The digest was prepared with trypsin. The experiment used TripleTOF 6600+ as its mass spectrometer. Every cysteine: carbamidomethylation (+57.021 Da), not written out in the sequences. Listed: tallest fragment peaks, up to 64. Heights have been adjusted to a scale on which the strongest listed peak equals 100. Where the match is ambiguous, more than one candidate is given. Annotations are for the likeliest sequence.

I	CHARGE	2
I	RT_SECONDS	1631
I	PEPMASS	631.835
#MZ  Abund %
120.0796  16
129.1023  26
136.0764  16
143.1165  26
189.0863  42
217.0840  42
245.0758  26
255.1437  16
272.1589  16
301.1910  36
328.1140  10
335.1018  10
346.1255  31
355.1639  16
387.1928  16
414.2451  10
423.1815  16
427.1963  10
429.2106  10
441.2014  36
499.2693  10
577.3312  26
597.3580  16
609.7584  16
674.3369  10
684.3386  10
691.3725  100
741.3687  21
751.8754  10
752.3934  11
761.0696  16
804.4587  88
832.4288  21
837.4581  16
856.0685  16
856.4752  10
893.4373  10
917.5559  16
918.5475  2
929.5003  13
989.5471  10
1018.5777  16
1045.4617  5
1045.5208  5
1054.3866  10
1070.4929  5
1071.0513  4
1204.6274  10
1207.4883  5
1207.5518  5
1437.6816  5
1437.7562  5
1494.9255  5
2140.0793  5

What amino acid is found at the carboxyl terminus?
Lysine [K].

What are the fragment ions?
{"301.19": "y3 +GPK", "577.33": "y5 +YL", "691.37": "y6 +N", "804.46": "y7 +L", "917.56": "y8 +L", "1018.58": "y9 +T", "245.08": "b2 +ED", "346.13": "b3 +T", "129.10": "y1-H2O", "328.11": "b3-H2O", "441.20": "b4-H2O", "217.08": "a2", "136.08": "imm Y"}

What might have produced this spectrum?
EDTLLNYLGPK - 99%

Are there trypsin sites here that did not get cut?
Missed cleavages: none.

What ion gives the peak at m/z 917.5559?
At m/z 917.5559 the ion is y8, which denotes the last 8 residues (LLNYLGPK), charge 1+.